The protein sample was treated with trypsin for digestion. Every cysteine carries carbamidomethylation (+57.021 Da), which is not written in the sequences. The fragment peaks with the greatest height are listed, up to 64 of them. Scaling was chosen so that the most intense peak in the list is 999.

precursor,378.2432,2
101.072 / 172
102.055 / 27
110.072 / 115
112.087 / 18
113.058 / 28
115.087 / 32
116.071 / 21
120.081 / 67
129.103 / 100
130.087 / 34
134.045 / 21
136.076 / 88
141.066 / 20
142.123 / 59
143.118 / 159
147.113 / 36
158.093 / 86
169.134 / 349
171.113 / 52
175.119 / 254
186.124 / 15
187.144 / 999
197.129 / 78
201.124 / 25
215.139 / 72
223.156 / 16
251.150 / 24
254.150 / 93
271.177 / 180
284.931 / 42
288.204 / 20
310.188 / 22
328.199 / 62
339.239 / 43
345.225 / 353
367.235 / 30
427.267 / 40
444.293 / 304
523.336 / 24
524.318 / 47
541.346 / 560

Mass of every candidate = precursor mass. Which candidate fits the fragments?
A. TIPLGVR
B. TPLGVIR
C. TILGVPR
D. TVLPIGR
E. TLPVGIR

E: TLPVGIR. Matched b and y fragment ions: 5 for A, 3 for B, 4 for C, 3 for D and 7 for E.

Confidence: very high, 99%
Identified fragments: 112.087 -> imm R-NH3; 143.118 -> int GI-CO; 158.093 -> y1-NH3+; 171.113 -> int GI; 175.119 -> y1+; 187.144 -> a2+; 197.129 -> b2-H2O+; 215.139 -> b2+; 254.150 -> int PVG; 271.177 -> y5++; 288.204 -> y2+; 328.199 -> y3-NH3+; 345.225 -> y3+; 367.235 -> int LPVG; 427.267 -> y4-NH3+; 444.293 -> y4+; 524.318 -> y5-NH3+; 541.346 -> y5+